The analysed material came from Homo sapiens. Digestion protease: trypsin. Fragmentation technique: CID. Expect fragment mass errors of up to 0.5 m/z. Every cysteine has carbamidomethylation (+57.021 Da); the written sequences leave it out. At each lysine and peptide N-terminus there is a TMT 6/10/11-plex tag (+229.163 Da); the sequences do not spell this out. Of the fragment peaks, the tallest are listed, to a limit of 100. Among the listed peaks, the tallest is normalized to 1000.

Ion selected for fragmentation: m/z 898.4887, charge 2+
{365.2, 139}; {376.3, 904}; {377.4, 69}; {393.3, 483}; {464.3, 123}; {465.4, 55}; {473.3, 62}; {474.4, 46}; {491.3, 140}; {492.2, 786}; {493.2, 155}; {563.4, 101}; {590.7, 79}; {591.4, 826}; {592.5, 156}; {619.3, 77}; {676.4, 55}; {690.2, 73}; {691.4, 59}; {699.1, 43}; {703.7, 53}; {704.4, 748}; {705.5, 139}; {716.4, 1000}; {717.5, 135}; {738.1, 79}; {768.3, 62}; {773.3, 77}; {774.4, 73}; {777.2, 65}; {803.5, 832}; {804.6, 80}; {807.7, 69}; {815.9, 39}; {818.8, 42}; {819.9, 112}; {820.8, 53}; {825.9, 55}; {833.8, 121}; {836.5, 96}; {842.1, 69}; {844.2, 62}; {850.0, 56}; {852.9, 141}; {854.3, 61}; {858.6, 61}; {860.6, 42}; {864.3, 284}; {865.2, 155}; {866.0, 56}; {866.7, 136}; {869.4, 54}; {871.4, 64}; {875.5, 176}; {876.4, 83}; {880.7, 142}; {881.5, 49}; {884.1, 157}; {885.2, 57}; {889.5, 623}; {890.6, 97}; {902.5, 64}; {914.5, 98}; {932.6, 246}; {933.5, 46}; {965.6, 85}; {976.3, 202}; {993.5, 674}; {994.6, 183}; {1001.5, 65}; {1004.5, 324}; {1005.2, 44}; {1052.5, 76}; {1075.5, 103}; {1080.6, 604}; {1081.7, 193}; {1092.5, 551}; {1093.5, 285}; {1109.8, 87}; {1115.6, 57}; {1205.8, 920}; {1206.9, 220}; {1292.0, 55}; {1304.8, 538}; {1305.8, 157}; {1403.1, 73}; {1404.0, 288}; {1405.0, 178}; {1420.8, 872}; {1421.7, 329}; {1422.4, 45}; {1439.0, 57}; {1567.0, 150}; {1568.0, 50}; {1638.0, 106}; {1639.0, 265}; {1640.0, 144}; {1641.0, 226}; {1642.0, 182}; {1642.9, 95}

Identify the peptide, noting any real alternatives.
{"YVVLCESPQDK": 0.99}

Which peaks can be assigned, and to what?
| m/z | ion |
|---|---|
| 716.4 | y4 |
| 1205.8 | y8 |
| 376.3 | y1 |
| 1420.8 | b10 |
| 803.5 | y5 |
| 591.4 | b3 |
| 492.2 | b2 |
| 704.4 | b4 |
| 993.5 | b6 |
| 889.5 | parent-H2O 2+ |
| 1080.6 | b7 |
| 1092.5 | y7 |
| 1304.8 | y9 |
| 393.3 | b1 |
| 1421.7 | b10 M+1 |
| 1404.0 | y10 |
| 1093.5 | y7 M+1 |
| 864.3 | b5 |
| 932.6 | y6 |
| 1206.9 | y8 M+1 |
| 1081.7 | b7 M+1 |
| 994.6 | b6 M+1 |
| 1405.0 | y10 M+1 |
| 592.5 | b3 M+1 |
| 865.2 | b5 M+1 |
| 493.2 | b2 M+1 |
| 491.3 | y2 |
| 365.2 | a1 |
| 705.5 | b4 M+1 |
| 717.5 | y4 M+1 |
| 464.3 | a2 |
| 1075.5 | y7-NH3 |
| 563.4 | a3 |
| 914.5 | y6-H2O |
| 836.5 | a5 |
| 965.6 | a6 |
| 804.6 | y5 M+1 |
| 619.3 | y3 |
| 1052.5 | a7 |
| 377.4 | y1 M+1 |
| 473.3 | y2-H2O |
| 676.4 | a4 |
| 933.5 | y6 M+1 |

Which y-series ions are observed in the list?
y1, y2, y3, y4, y5, y6, y7, y8, y9 and y10.

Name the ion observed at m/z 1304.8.
That peak, m/z 1304.8, is y9: the last 9 residues (VLCESPQDK), charge 1+.